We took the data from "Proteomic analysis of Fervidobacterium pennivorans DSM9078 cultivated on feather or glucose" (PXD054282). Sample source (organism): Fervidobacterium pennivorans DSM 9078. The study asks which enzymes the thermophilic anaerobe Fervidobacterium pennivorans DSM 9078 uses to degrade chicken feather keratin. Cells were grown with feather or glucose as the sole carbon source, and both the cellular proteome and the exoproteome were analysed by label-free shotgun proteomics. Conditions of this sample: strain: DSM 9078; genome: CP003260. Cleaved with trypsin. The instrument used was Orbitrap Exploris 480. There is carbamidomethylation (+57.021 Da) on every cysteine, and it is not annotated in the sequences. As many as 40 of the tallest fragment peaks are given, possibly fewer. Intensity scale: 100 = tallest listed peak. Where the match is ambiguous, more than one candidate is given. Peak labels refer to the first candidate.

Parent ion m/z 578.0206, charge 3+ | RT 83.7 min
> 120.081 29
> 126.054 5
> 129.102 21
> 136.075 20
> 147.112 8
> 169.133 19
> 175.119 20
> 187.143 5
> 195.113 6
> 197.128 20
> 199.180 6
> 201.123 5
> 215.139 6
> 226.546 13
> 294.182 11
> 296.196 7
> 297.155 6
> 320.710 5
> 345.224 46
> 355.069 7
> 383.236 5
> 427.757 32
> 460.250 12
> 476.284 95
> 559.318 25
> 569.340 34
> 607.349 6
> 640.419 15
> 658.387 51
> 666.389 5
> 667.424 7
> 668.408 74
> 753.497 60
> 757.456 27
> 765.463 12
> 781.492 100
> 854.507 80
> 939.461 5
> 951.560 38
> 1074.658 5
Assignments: 175.12 = y1 +R, 345.22 = y3 +GI, 460.25 = y4 +D, 559.32 = y5 +V, 658.39 = y6 +V, 757.46 = y7 +V, 854.51 = y8 +P, 427.76 = y8 2+, 951.56 = y9 +P, 476.28 = y9 2+, 569.34 = b5, 668.41 = b6 +V, 781.49 = b7 +I, 1074.66 = b10 +PPV, 753.50 = a7, 169.13 = internal PV-CO, 195.11 = internal PP, 197.13 = internal PV, 294.18 = internal PPV, 296.20 = internal PVV
Match: GIRLEVIPPVVVDGIR
Est. probability: 0.99
Alternative assignments: none found
Modifications: none | Elemental formula: C79H138N22O21 | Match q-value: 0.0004 | From protein: Riboflavin biosynthesis protein (Ferpe_0197, H9UA05) | Protein positions: 138-153 | Neutral mass: 1731.040 Da